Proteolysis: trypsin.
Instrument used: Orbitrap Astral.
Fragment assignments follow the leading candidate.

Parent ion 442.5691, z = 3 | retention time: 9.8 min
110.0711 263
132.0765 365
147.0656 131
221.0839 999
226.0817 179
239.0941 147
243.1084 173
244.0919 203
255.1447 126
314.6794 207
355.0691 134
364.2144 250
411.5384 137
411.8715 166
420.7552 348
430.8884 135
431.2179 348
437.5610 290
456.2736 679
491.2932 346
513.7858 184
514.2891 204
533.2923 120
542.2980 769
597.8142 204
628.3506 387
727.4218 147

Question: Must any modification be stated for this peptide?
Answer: Modifications to report: none.

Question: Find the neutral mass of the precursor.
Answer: In daltons, 1324.685, from (m/z − 1.00728) × 3.

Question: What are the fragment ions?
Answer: y4+ 491.2932 | y5+ 628.3506 | y5++ 314.6794 | y6+ 727.4218 | y6++ 364.2144 | y7++ 420.7552 | y8++ 456.2736 | y9++ 513.7858 | y10++ 542.2980 | b2+ 243.1084 | y10-H2O++ 533.2923 | y11-NH3++ 597.8142 | b2-NH3+ 226.0817 | int GDA 244.0919 | immonium H 110.0711 | y9++ isotope 514.2891

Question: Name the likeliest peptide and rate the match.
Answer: NQGDALVHSTRK - confident

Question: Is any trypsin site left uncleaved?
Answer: Cleavage was missed after R11, for a total of 1.